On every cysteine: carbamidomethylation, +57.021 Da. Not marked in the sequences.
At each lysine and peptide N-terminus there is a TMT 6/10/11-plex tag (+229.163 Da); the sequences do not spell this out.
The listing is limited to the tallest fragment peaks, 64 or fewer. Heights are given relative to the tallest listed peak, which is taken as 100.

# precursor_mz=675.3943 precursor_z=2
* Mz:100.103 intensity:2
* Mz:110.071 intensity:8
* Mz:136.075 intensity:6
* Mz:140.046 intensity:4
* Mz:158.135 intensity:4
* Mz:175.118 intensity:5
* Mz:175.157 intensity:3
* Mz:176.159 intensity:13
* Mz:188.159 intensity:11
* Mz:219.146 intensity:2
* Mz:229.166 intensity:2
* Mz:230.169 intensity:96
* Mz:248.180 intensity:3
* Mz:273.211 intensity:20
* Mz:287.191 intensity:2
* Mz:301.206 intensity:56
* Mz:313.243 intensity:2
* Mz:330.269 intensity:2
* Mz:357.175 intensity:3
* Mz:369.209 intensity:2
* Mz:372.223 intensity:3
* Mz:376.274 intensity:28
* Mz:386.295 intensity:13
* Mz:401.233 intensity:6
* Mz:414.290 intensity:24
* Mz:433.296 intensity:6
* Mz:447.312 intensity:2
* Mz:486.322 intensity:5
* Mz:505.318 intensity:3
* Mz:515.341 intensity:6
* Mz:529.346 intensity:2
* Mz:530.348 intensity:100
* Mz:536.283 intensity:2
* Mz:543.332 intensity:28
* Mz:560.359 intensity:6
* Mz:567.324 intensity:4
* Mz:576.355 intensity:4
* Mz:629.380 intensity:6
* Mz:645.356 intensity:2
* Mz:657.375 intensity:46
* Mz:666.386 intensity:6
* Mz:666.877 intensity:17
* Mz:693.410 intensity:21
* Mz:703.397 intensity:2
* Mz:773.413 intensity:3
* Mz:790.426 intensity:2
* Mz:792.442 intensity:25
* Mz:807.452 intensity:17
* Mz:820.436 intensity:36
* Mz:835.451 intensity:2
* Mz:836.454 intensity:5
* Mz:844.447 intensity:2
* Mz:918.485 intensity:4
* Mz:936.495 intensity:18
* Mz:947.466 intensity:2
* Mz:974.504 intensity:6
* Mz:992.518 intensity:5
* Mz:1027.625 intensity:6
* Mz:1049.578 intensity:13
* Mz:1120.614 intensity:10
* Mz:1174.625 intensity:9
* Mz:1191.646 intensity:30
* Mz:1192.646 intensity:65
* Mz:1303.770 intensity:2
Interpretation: AIENYPGK
Match confidence: 0.99
Calculated mass: 1348.7756 Da
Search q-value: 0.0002
Source protein: Tetraspanin (NEMVEDRAFT_v1g237037, A7S901)
Neutral mass: 1348.774 Da
Residues the ladder does not order: none
Peak annotations:
imm(Y) 136.075
whole tag 230.169
a1 273.211
b1 301.206
int(IEN) 357.175
y1 376.274
a2 386.295
b2 414.290
y2 433.296
a3 515.341
y3 530.348
b3 543.332
a4 629.380
b4 657.375
p-H2O 2+ 666.386
p-NH3 2+ 666.877
y4 693.410
y5-NH3 790.426
a5 792.442
y5 807.452
b5 820.436
y6-H2O 918.485
y6 936.495
b7 974.504
y7 1049.578

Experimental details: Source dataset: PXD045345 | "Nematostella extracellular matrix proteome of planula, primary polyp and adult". The analysed material came from Nematostella vectensis. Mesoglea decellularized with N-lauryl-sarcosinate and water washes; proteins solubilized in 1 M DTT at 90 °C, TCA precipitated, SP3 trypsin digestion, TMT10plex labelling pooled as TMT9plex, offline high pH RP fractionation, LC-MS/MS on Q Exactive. Proteolysis was carried out with trypsin. Note that the instrument was Q Exactive.